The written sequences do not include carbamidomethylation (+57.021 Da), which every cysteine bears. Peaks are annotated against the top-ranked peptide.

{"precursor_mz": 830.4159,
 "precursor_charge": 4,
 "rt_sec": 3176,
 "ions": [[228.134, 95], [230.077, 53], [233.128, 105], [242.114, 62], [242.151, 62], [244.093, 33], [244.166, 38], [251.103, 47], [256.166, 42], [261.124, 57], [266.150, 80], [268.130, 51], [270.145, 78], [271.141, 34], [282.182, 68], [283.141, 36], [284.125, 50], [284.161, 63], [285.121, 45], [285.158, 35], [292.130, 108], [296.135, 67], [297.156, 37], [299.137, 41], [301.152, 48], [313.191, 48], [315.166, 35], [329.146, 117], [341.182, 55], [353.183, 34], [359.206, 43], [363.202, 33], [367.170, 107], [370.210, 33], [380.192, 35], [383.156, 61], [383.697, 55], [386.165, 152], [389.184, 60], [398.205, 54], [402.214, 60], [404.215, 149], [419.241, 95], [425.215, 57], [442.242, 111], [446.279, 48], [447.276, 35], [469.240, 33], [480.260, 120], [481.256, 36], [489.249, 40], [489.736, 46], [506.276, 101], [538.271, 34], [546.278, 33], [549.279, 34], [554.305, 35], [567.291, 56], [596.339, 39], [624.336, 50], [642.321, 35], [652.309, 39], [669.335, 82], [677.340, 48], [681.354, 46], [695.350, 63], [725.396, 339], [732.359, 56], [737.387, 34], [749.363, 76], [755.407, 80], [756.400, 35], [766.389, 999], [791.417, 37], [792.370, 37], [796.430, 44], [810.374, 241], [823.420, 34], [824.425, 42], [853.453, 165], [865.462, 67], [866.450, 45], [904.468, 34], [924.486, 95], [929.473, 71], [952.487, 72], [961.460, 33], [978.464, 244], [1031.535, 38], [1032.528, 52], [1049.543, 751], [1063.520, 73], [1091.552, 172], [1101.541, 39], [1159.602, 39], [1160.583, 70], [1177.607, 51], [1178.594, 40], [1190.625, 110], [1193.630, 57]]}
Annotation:
228.134 → internal VQ
233.128 → internal PY-CO
244.093 → internal QD
251.103 → internal SY
261.124 → internal PY
266.150 → internal PSV-H2O
282.182 → internal PAI
284.125 → internal DPA
284.161 → internal PSV
292.130 → internal YQ
296.135 → b3
297.156 → internal VQS-H2O
315.166 → internal VQS
367.170 → b4
383.697 → y6++
389.184 → internal YQP
402.214 → y3-NH3
419.241 → y3
480.260 → b5
489.249 → y4-NH3
489.736 → b10++
506.276 → y4
546.278 → b11++
549.279 → b6-H2O
567.291 → b6
596.339 → internal PAIVQS
652.309 → y5-NH3
669.335 → y5
677.340 → b7-H2O
695.350 → b7
749.363 → y6-NH3
766.389 → y6
792.370 → b8-H2O
810.374 → b8
823.420 → b17-NH3++
865.462 → y7
866.450 → b18-H2O++
952.487 → y8
978.464 → b10
1031.535 → y9-H2O
1032.528 → y9-NH3
1049.543 → y9
1091.552 → b11
1159.602 → y10-H2O
1160.583 → y10-NH3
1177.607 → y10
1190.625 → b12
Peptide candidates:
  ASHALSQDPAIVQSSLGSAASYQPSVPYSPFR: confident
Elemental formula: C147H224N40O48
Share of listed intensity explained: 61%
Bonds covered: 17 of 31
Order not fixed by the main ion series: A1-H3, P9-A10, Q13-Y22, P30-R32

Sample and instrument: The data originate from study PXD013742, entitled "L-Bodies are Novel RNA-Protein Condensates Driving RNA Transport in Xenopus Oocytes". Species of origin: Xenopus laevis. The study isolates L-bodies, RNA-protein condensates involved in RNA localization in Xenopus oocytes, and characterizes their proteome. Cross-linked stage II oocyte lysate was separated by size-exclusion chromatography, and void-volume fraction pools were immunoprecipitated with antibodies against an hnRNP protein or Staufen, or with control IgG, for LC-MS/MS. Formaldehyde cross-linked oocyte lysate, Sephacryl S400 size-exclusion, immunoprecipitation of void fractions, tryptic digestion, C18 Sep-Pak desalting; 90 min reversed-phase C18 gradient on Agilent 1200 HPLC with Q Exactive Plus. Sample details: material: oocyte lysate, cross-linked, size-exclusion void-volume fractions; time: stage II oocyte; treatment: control IgG immunoprecipitation. Proteins were digested with trypsin.